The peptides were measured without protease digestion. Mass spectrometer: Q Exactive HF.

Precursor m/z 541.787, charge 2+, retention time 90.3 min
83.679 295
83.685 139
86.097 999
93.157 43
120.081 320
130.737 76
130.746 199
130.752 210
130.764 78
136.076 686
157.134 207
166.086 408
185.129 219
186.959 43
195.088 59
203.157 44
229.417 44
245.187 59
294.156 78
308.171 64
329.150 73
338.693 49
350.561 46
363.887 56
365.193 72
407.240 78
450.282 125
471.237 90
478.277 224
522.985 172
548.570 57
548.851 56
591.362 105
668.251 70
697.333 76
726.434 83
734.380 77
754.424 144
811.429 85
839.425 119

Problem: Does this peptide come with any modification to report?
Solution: None to report.

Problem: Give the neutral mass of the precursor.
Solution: 1081.559 Da, obtained as 2 × (m/z − 1.00728).

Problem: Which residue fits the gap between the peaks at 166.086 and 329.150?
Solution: Delta = 163.064; match: tyrosine (Y) (residue mass 163.063).

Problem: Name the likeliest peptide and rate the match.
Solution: IAVGHIYYF
Confidence: near certain, 99%
Next best: none

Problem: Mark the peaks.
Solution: y1 = 166.09 | y2 = 329.15 | b2 = 185.13 | b5 = 478.28 | b6 = 591.36 | b7 = 754.42 | a2 = 157.13 | a5 = 450.28 | a7 = 726.43 | internal GH = 195.09 | internal VGH = 294.16 | internal GHI = 308.17 | internal AVGH = 365.19 | internal VGHI = 407.24 | internal GHIY = 471.24 | L/I immonium = 86.10 | F immonium = 120.08 | Y immonium = 136.08

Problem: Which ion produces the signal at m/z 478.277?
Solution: The peak at m/z 478.277 belongs to b5, i.e. the first 5 residues (IAVGH), charge 1+.

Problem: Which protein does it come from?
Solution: Derlin-3 (DERL3, Q96Q80), residues 176 to 184.

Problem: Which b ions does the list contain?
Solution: b2, b5, b6 and b7.